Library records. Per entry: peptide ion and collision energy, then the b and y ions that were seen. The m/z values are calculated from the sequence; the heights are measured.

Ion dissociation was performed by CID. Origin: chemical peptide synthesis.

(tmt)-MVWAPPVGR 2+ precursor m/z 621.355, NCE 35
175.119:20[y1] 214.634:10[y4++] 232.140:10[y2] 361.211:519[b1] 428.262:50[y4]
460.279:519[b2] 525.314:589[y5] 596.352:340[y6] 646.358:410[b3] 717.396:999[b4]
782.431:749[y7] 814.448:40[b5] 881.499:539[y8] 1010.569:70[b7] 1067.591:80[b8]

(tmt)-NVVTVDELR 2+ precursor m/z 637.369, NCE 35
288.203:769[y2] 316.174:50[y5++] 344.213:230[b1] 416.232:20[y7++] 417.246:739[y3]
443.282:270[b2] 532.273:40[y4] 542.350:300[b3] 631.341:20[y5] 643.398:120[b4]
732.389:140[y6] 742.466:150[b5] 831.457:260[y7] 857.493:999[b6] 930.525:140[y8]
986.536:809[b7] 1099.620:120[b8]

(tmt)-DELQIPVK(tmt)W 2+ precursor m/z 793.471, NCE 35
345.197:100[b1] 474.240:200[b2] 500.313:30[y6++] 562.355:140[y2] 587.324:170[b3]
661.423:30[y3] 691.426:390[b8++] 715.382:659[b4] 758.476:999[y4] 828.466:539[b5]
871.560:190[y5] 925.519:20[b6] 999.619:110[y6] 1024.588:60[b7] 1112.703:100[y7]
1241.745:60[y8]

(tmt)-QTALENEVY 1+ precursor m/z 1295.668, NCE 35
459.276:50[b2] 530.314:120[b3] 643.398:170[b4] 772.440:310[b5] 886.483:200[b6]
1015.526:849[b7] 1114.594:999[b8]

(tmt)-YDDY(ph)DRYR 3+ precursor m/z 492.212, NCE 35
175.119:60[y1] 247.645:440[y3++] 305.159:60[y4++] 338.182:100[y2] 393.234:30[b1]
426.674:999[y5++] 484.187:490[y6++] 508.260:350[b2] 541.701:40[y7++] 569.226:120[b6++]
623.287:539[b3] 650.758:170[b7++] 866.317:30[b4] 981.344:80[b5]

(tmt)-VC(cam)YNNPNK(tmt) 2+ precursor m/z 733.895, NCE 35
329.239:270[b1] 376.276:250[y1] 489.269:170[b2] 490.319:140[y2] 569.779:40[y7++]
587.371:759[y3] 652.333:140[b3] 701.414:999[y4] 766.376:290[b4] 815.457:170[y5]
880.418:699[b5] 977.471:50[b6] 978.521:250[y6] 1091.514:150[b7] 1138.551:639[y7]

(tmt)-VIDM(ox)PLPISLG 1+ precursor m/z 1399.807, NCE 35
442.323:70[b2] 486.292:60[y5] 557.350:999[b3] 696.429:70[y7] 704.385:260[b4]
801.438:70[b5] 843.464:80[y8] 914.522:779[b6] 958.491:20[y9] 1011.575:40[b7]
1071.575:30[y10] 1124.659:639[b8] 1211.691:260[b9] 1324.775:589[b10]

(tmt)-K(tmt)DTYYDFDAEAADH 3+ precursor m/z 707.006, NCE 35
271.104:70[y2] 342.141:30[y3] 351.731:260[b2++] 402.255:30[b3++] 413.178:70[y4]
483.787:70[b4++] 542.221:20[y5] 565.318:80[b5++] 587.428:30[b1] 613.258:140[y6]
622.832:719[b6++] 696.366:50[b7++] 702.455:10[b2] 728.285:10[y7] 753.879:999[b8++]
789.398:210[b9++] 853.919:809[b10++] 875.353:110[y8] 889.438:579[b11++] 924.956:310[b12++]
966.566:20[b4] 982.470:999[b13++] 990.380:30[y9] 1129.629:20[b5] 1153.443:20[y10]
1244.656:30[b6] 1417.554:30[y12]